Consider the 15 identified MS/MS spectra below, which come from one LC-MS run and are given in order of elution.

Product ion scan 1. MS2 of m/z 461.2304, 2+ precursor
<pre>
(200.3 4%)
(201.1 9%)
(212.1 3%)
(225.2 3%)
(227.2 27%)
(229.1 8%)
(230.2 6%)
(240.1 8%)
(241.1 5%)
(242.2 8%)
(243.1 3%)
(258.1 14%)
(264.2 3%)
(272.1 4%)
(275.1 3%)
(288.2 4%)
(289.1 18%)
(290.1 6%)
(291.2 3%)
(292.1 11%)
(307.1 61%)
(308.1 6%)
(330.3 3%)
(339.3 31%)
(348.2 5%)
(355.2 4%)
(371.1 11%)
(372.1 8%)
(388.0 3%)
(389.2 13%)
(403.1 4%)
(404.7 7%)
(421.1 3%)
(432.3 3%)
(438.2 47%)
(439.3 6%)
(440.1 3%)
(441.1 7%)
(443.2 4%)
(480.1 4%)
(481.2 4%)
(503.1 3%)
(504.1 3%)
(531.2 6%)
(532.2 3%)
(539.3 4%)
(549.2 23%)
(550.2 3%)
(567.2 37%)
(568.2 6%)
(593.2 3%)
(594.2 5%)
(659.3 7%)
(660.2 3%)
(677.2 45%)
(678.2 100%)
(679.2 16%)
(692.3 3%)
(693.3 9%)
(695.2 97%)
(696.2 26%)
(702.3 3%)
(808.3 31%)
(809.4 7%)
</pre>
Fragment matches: y2 at 307.1; y3 at 438.2; y4 at 567.2; y5 at 695.2; y6 at 808.3; b2 at 227.2; b3 at 355.2; y2-H2O at 289.1; y4-H2O at 549.2; y5-NH3 at 678.2; y3 M+1 at 439.3; y4 M+1 at 568.2; y5-NH3 M+1 at 679.2; y5 M+1 at 696.2; y6 M+1 at 809.4
Top hit: LIQEMC[+57.0215]K [99%]
Molecular formula: C38H68N10O12S2
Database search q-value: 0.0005
Residues the ladder does not order: C6-K7

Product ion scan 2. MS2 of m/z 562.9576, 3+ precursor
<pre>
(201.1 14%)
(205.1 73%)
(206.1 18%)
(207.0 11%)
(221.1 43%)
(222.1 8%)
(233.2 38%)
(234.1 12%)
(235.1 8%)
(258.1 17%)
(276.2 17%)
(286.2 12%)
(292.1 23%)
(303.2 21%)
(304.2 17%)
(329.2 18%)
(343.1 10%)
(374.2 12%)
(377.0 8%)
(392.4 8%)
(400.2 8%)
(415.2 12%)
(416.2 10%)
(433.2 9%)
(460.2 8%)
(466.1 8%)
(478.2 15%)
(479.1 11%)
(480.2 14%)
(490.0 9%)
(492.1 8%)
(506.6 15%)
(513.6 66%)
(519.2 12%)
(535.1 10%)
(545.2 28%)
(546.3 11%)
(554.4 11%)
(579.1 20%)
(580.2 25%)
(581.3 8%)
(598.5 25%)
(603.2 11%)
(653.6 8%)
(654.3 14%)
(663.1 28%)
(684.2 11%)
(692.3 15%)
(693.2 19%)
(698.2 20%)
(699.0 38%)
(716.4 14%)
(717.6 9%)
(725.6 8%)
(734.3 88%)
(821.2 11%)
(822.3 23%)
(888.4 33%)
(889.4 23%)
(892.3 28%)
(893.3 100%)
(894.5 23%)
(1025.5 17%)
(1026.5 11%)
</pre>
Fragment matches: y2 at 303.2; y3 at 374.2; y5 at 603.2; y6 at 716.4; y8 at 888.4; y9 at 1025.5; y9^2+ at 513.6; y11^2+ at 598.5; y12^2+ at 663.1; y13^3+ at 466.1; y14^2+ at 734.3; b2 at 221.1; b3 at 292.1; b5 at 492.1; b8^2+ at 400.2; y2-NH3 at 286.2; y8 M+1 at 889.4; y9 M+1 at 1026.5
Top hit: GYAAEGIHGDLTQAKR [99%]
Molecular formula: C72H115N23O24
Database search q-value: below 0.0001
Residues the ladder does not order: G1-Y2, G6-I7, G9-D10, T12-Q13, K15-R16

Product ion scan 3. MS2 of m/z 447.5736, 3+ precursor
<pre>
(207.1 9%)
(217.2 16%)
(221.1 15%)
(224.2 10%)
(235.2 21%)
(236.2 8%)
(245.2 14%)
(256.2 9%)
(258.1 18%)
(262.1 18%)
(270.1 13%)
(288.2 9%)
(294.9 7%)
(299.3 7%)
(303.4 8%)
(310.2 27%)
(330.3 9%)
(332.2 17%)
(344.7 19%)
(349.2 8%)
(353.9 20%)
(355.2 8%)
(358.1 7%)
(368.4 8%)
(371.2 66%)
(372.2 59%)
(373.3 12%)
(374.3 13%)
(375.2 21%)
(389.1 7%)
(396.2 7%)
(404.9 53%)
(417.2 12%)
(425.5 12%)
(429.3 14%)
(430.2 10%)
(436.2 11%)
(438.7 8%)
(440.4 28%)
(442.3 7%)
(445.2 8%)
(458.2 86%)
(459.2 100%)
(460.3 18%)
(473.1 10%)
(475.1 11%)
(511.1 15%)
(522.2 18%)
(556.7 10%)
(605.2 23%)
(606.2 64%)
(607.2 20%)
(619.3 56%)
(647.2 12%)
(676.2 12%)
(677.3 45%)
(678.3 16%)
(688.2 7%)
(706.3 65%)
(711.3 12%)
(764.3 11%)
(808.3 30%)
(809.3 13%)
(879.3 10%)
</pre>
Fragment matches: y2 at 303.4; y3 at 374.3; y4 at 511.1; y6 at 711.3; y7 at 808.3; y7^2+ at 404.9; y8 at 879.3; y8^2+ at 440.4; b2 at 221.1; b3 at 349.2; y5-H2O at 606.2; b4-NH3 at 445.2; y5-H2O M+1 at 607.2; y7 M+1 at 809.3
Top hit: YGQIAPSLHAQR [99%]
Molecular formula: C59H93N19O17
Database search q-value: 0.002
Residues the ladder does not order: Y1-G2, S7-L8, Q11-R12

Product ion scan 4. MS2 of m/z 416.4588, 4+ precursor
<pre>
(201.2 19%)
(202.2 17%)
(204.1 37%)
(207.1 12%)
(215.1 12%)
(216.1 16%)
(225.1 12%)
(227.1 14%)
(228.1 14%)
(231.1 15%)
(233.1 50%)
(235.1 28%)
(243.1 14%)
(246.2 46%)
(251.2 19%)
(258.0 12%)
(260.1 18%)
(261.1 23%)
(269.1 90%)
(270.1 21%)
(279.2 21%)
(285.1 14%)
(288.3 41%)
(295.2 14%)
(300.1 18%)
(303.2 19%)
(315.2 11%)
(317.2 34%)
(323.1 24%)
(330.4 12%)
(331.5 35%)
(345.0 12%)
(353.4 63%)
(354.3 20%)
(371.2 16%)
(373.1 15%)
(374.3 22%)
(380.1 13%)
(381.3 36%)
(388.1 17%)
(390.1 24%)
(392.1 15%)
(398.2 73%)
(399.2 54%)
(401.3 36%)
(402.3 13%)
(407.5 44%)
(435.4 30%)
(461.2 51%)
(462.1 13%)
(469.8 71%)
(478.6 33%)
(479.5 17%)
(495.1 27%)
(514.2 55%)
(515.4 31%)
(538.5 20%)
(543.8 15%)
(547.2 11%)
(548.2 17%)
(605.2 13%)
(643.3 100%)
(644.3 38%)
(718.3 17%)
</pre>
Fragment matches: y2 at 204.1; y3 at 390.1; y4 at 461.2; y7^2+ at 398.2; b4 at 495.1; b7^2+ at 435.4; b8^2+ at 478.6; a2 at 216.1; y4 M+1 at 462.1
Top hit: RSNHPNYSFVAWGK [99%]
Molecular formula: C76H107N23O20
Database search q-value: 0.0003
Residues the ladder does not order: R1-H4, P5-Y7, F9-V10, G13-K14

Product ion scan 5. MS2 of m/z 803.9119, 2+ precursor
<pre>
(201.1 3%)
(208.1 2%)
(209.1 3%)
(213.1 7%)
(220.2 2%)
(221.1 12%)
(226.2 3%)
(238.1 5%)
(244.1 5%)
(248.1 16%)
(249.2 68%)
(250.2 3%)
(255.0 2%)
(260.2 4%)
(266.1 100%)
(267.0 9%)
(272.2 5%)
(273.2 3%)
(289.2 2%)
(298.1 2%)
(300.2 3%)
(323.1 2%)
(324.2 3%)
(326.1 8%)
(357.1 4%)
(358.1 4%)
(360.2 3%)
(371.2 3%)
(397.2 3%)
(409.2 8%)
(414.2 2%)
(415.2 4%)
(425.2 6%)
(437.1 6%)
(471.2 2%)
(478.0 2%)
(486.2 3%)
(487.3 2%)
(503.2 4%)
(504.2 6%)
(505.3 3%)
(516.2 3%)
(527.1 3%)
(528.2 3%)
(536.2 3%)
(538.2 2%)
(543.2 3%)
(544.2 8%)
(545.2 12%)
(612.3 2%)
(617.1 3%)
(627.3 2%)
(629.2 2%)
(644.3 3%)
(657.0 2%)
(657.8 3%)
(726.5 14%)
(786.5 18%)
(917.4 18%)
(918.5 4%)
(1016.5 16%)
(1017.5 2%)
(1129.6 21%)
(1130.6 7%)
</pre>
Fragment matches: y3 at 289.2; y4 at 360.2; y6 at 545.2; y7 at 644.3; y9 at 917.4; y10 at 1016.5; y11 at 1129.6; b2 at 266.1; y3-NH3 at 272.2; y5-NH3 at 471.2; y6-NH3 at 528.2; y7-NH3 at 627.3; y14-H2O^2+ at 726.5; b2-H2O at 248.1; b2-NH3 at 249.2; b7-NH3 at 786.5; a2 at 238.1; y9 M+1 at 918.5; y10 M+1 at 1017.5; y11 M+1 at 1130.6
Top hit: HQPDIVIC[+57.0215]VGQAGGR [99%]
Molecular formula: C67H111N23O21S
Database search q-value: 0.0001
Residues the ladder does not order: H1-Q2, P3-D4, I7-C8, G10-Q11, G13-R15

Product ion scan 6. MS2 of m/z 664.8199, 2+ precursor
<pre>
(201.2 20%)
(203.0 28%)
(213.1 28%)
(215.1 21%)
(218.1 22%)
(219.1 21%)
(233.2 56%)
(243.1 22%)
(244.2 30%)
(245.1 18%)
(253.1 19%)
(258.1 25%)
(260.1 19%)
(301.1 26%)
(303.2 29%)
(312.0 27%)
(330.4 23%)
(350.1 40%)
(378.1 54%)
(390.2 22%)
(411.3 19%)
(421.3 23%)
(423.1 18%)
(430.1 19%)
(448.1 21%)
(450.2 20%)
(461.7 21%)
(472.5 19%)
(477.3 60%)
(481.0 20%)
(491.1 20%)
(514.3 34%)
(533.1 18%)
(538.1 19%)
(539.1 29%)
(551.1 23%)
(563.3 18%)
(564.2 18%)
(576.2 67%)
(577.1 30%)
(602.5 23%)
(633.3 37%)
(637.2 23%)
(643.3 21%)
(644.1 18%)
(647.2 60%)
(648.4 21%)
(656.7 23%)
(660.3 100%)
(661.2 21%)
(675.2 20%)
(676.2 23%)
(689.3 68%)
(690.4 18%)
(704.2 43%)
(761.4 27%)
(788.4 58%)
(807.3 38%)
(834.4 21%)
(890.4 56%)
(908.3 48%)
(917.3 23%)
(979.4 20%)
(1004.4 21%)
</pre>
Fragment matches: y3 at 390.2; y4 at 491.1; y7 at 807.3; y8 at 908.3; y9 at 979.4; b2 at 203.0; b3 at 350.1; b4 at 421.3
Top hit: MAFATSQTTGWK [90%]
Molecular formula: C59H89N15O18S
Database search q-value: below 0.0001
Residues the ladder does not order: M1-A2, S6-T8, G10-K12

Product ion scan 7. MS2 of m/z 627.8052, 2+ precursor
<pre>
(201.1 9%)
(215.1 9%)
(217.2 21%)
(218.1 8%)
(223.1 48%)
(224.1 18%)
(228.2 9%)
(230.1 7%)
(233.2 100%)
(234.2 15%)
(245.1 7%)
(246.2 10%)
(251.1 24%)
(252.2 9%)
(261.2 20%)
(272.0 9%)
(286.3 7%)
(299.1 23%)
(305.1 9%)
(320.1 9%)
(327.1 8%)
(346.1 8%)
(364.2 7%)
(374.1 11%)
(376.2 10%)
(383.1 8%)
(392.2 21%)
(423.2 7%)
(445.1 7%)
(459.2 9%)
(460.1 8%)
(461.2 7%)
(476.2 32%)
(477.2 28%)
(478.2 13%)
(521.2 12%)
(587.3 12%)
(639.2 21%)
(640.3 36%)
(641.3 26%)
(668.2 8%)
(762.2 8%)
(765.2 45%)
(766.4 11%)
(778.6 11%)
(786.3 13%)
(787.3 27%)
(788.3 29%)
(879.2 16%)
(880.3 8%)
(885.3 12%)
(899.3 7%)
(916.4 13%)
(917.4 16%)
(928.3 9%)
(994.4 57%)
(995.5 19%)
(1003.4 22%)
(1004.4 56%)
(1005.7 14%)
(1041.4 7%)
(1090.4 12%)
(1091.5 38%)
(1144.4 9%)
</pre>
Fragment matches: y3 at 305.1; y4 at 392.2; y5 at 521.2; y6 at 668.2; y7 at 765.2; y7^2+ at 383.1; y8 at 879.2; y9 at 994.4; b2 at 261.2; b3 at 376.2; b5 at 587.3; y2-H2O at 230.1; b10-NH3 at 1091.5; a2 at 233.2; y4-H2O or y7-H2O^2+ at 374.1; b10-H2O or y10-NH3 at 1090.4; y7 M+1 at 766.4; y8 M+1 at 880.3; y9 M+1 at 995.5
Top hit: FIDNPFESGTK [99%]
Molecular formula: C57H83N13O19
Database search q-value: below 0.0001
Residues the ladder does not order: F1-I2, G9-K11

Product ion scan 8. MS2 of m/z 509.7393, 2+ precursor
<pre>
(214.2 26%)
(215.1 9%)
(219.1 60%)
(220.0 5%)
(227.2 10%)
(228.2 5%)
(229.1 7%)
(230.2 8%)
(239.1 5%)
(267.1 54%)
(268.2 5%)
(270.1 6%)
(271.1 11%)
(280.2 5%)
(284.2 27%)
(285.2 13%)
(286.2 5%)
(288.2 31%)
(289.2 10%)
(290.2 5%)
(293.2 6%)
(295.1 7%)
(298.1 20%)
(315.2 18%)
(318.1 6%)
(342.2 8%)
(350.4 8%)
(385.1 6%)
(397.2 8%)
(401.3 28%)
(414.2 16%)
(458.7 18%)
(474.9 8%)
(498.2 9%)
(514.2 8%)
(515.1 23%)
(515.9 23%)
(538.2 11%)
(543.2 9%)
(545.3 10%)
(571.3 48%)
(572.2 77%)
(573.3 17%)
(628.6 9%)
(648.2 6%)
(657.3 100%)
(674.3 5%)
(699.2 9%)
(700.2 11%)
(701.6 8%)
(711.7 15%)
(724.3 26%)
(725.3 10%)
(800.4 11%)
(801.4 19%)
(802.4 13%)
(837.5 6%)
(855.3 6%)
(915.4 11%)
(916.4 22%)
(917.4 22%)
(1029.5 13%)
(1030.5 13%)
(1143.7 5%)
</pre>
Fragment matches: y4 at 538.2; y5 at 724.3; y6 at 855.3; b2 at 295.1; y2-H2O at 293.2; a2 at 267.1; y5 M+1 at 725.3
Top hit: YMWKVEY [90%]
Molecular formula: C50H67N9O12S
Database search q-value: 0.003
Residues the ladder does not order: K4-Y7

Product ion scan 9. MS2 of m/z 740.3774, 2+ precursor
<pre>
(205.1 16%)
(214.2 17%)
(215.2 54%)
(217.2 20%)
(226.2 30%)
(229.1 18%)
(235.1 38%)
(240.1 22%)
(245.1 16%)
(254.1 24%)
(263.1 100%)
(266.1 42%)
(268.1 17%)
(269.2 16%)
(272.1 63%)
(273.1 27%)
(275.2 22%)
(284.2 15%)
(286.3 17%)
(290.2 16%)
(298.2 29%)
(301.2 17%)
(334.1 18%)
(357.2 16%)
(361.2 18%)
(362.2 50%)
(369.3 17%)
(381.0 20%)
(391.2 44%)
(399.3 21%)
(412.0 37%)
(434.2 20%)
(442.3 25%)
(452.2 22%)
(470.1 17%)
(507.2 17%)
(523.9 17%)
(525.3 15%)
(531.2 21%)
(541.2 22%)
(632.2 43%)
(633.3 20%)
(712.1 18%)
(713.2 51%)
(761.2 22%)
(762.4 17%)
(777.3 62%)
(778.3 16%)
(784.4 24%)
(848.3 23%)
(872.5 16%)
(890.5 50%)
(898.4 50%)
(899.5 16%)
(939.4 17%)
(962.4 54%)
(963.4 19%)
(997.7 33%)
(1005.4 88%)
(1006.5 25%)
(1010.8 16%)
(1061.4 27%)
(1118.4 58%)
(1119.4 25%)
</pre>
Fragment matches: y3 at 434.2; y6 at 777.3; y7 at 848.3; y8 at 962.4; y9 at 1061.4; y9^2+ at 531.2; b2 at 215.2; b3 at 272.1; b6 at 632.2; b3-H2O at 254.1; a4 at 391.2; y6 M+1 at 778.3; y8 M+1 at 963.4
Top hit: TLGFVNAPVM[+15.9949]MQR [90%] / TLGFVNAPVMM[+15.9949]QR [10%]
Molecular formula: C64H106N18O18S2
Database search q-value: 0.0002
Residues the ladder does not order: T1-L2, P8-M10, M11-R13

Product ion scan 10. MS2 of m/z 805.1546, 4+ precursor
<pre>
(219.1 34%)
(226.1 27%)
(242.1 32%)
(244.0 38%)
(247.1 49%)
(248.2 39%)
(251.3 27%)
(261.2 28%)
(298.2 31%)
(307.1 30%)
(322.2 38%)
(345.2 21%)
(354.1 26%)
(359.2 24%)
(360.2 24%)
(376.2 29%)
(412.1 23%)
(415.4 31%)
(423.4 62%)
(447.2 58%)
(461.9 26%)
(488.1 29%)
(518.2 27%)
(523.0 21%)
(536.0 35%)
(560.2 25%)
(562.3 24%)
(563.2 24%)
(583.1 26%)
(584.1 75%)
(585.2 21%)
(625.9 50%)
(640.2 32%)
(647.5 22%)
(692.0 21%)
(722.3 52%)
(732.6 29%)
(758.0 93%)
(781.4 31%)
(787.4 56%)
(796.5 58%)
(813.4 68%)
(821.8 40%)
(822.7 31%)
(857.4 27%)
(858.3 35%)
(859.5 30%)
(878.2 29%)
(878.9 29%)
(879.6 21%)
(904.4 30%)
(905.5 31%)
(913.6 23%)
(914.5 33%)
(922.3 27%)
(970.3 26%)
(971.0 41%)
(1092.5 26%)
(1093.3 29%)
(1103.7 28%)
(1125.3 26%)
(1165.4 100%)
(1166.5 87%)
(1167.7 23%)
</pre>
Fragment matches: y3 at 376.2; y4 at 447.2; y5 at 584.1; y13^2+ at 758.0; y15^2+ at 878.2; y17^2+ at 970.3; y17^3+ at 647.5; b5 at 536.0; b7 at 722.3; b9 at 922.3; b9^2+ at 461.9; b12 at 1165.4; b12^2+ at 583.1; y3-NH3 at 359.2; b5-H2O at 518.2; b9-H2O at 904.4; y5 M+1 at 585.2; b12 M+1 at 1166.5
Top hit: DAVHIGEVTADGILAIQNQDGQQM[+15.9949]IHAQTK [90%]
Molecular formula: C135H221N41O48S
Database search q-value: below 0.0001
Residues the ladder does not order: D1-I5, G6-E7, V8-T9, A10-G12, L14-A15, I16-Q17, N18-I25, Q28-K30

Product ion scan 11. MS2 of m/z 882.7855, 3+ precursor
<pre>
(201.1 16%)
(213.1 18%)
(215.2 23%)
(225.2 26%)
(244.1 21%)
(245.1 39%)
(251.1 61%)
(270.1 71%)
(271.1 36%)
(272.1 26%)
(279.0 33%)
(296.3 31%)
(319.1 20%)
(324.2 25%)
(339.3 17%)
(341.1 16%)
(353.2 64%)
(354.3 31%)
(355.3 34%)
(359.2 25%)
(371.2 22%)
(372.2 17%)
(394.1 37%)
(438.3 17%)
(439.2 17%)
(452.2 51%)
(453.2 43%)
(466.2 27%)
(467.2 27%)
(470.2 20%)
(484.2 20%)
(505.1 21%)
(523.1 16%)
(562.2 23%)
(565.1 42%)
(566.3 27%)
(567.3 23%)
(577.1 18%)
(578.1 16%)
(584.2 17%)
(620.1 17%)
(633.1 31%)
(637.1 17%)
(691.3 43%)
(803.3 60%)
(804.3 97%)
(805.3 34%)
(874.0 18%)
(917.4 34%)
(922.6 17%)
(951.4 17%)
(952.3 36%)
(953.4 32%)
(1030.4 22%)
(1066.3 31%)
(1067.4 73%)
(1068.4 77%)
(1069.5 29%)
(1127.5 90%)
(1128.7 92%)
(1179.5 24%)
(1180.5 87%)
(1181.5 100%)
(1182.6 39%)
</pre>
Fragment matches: y4 at 505.1; y5 at 633.1; y7 at 803.3; y9 at 1030.4; b2 at 215.2; b16^2+ at 922.6; b17^2+ at 951.4; b21^2+ at 1179.5
Top hit: TIYVRPLEVTDAEENLGLQSENR [90%]
Molecular formula: C113H184N32O41
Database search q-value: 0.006
Residues the ladder does not order: T1-I2, Y3-E14, N15-L16, S20-E21, N22-R23

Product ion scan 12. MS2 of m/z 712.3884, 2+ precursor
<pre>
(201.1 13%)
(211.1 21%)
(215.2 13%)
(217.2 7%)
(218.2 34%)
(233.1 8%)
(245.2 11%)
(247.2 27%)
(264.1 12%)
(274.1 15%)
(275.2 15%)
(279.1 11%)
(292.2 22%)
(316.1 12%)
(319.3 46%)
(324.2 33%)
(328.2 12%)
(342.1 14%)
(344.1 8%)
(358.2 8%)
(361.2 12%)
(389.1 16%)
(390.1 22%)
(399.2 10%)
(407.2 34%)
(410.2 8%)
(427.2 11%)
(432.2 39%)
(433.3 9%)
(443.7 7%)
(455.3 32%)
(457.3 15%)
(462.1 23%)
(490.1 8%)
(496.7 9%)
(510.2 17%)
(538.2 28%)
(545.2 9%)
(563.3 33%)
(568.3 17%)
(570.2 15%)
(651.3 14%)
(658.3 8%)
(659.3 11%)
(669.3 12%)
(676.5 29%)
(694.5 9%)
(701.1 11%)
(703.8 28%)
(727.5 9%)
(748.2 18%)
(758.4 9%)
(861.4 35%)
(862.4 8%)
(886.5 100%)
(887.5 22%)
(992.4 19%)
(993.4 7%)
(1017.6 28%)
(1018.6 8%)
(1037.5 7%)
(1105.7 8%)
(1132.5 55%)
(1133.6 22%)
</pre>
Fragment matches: y2 at 218.2; y3 at 319.3; y4 at 432.2; y5 at 563.3; y6 at 676.5; y8 at 886.5; y8^2+ at 443.7; y9 at 1017.6; y10 at 1132.5; b2 at 292.2; b3 at 407.2; b4 at 538.2; b6 at 748.2; b7 at 861.4; b8 at 992.4; y2-NH3 at 201.1; y6-NH3 at 659.3; b2-H2O at 274.1; b3-H2O at 389.1; b3-NH3 at 390.1; a2 at 264.1; a4 at 510.2; y4 M+1 at 433.3; b7 M+1 at 862.4; y8 M+1 at 887.5; b8 M+1 at 993.4; y9 M+1 at 1018.6; y10 M+1 at 1133.6
Top hit: KYDMPIIMLTAK [99%]
Molecular formula: C65H110N14O17S2
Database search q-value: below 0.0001
Residues the ladder does not order: K1-Y2, P5-I6, A11-K12

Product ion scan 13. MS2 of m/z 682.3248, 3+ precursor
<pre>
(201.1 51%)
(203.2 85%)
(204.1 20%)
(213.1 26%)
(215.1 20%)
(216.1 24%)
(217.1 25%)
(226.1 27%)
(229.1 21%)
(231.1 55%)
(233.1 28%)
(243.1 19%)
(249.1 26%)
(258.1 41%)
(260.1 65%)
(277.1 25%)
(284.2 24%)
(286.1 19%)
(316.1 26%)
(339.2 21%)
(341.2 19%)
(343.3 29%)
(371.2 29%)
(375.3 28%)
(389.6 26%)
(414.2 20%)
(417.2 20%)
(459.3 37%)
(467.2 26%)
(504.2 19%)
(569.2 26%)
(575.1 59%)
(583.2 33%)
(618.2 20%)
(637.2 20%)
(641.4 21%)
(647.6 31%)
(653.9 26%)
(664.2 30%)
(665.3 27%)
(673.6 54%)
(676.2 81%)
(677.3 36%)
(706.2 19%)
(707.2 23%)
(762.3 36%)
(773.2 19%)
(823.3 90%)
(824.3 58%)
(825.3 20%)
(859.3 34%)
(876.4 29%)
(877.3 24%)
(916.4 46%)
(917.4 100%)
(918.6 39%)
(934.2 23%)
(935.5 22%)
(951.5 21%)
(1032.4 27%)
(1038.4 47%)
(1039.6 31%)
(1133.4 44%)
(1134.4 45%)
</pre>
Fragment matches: y2 at 260.1; y3 at 375.3; y4 at 504.2; y5 at 575.1; y6 at 676.2; y7 at 823.3; y8 at 951.5; y9 at 1038.4; b2 at 201.1; b3 at 258.1; b4 at 371.2; b8 at 876.4; y2-NH3 at 243.1; b8-NH3 at 859.3; b7 or b14-H2O^2+ at 762.3; y6 M+1 at 677.3; y7 M+1 at 824.3; y9 M+1 at 1039.6
Top hit: TVGLFEDNMSQFTAEDLK [99%]
Molecular formula: C89H137N21O32S
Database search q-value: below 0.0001
Residues the ladder does not order: T1-V2, F5-N8, L17-K18

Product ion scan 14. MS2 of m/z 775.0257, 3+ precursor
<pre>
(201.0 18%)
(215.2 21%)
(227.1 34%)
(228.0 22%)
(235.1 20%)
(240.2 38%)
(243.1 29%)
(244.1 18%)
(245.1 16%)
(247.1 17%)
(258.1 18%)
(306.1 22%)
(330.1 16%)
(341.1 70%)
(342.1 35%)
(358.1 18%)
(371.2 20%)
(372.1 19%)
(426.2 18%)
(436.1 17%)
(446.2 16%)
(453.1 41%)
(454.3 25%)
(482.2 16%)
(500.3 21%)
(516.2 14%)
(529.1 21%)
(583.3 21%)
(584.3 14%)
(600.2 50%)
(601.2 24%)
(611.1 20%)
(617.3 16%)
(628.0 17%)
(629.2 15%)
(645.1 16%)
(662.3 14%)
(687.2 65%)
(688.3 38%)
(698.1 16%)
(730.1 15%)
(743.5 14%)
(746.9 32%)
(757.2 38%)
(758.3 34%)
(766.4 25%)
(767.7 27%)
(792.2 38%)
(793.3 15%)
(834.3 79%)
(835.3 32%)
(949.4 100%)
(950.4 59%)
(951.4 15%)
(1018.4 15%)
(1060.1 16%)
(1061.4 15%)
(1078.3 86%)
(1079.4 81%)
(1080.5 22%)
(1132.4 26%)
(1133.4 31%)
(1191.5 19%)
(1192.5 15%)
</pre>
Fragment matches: y2 at 306.1; y3 at 453.1; y3^2+ at 227.1; y4 at 600.2; y5 at 687.2; y6 at 834.3; y7 at 949.4; y8 at 1078.3; y9 at 1191.5; y12^2+ at 766.4; b2 at 258.1; b3 at 371.2; b4 at 500.3; b6 at 792.2; b8 at 1018.4; b9 at 1132.4; y3-NH3 at 436.1; b4-H2O at 482.2; b5-H2O at 611.1; y4 M+1 at 601.2; y5 M+1 at 688.3; b6 M+1 at 793.3; y6 M+1 at 835.3; y7 M+1 at 950.4; y9 M+1 at 1192.5
Top hit: EKLEEYPENIEDFSFFMR [99%]
Molecular formula: C106H151N23O34S
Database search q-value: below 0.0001
Residues the ladder does not order: E1-K2, E5-Y6, P7-E8, M17-R18

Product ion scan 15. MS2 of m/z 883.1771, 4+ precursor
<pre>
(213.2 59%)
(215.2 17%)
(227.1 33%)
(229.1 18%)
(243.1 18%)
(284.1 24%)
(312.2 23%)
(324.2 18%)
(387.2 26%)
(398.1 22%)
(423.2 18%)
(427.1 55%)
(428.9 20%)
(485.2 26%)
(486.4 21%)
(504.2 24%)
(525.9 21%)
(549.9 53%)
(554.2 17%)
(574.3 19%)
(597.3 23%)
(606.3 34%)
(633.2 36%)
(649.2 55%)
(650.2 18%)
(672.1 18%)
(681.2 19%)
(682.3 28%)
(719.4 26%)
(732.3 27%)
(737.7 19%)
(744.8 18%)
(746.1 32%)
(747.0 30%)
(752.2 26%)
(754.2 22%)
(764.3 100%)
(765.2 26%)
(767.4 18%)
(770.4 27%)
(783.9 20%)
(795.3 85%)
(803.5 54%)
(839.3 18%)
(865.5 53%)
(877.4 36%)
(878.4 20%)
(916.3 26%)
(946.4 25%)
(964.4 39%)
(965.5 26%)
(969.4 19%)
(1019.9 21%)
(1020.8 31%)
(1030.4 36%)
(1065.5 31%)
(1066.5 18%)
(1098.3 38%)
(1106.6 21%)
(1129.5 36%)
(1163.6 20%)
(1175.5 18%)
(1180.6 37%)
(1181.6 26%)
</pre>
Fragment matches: y3 at 387.2; y5 at 649.2; y6 at 764.3; y7 at 877.4; y8 at 964.4; y9 at 1065.5; y10 at 1180.6; b5^2+ at 284.1; b7^2+ at 428.9; b8 at 969.4; b9 at 1098.3; b9^2+ at 549.9; b10^2+ at 606.3; b12^2+ at 719.4; b15^3+ at 574.3; b18^2+ at 1019.9; b21^2+ at 1175.5; b8^2+ or y4-NH3 at 485.2; b7-NH3 or y15-H2O^2+ at 839.3; b17^2+ or y8-H2O at 946.4; y5 M+1 at 650.2; y6 M+1 at 765.2; y7 M+1 at 878.4; y8 M+1 at 965.5; y9 M+1 at 1066.5; y10 M+1 at 1181.6
Top hit: KEHTAC[+57.0215]EIELPEPVSNGFPDVDTSIDFDVLR [99%]
Molecular formula: C154H237N39O54S
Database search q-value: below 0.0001
Residues the ladder does not order: K1-A5, C6-E7, P11-E12, P13-S15, N16-F18, P19-V21, F27-D28, V29-R31

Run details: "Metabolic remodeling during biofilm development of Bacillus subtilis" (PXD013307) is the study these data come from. The material is from Bacillus subtilis subsp. subtilis NCIB 3610 = ATCC 6051 = DSM 10. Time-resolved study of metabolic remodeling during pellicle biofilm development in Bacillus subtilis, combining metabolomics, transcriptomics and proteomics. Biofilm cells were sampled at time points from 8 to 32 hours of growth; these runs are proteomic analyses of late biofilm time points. Proteolytic enzyme: trypsin. Fragmentation | HCD. Fragment masses are of low resolution, good to about 0.5 m/z.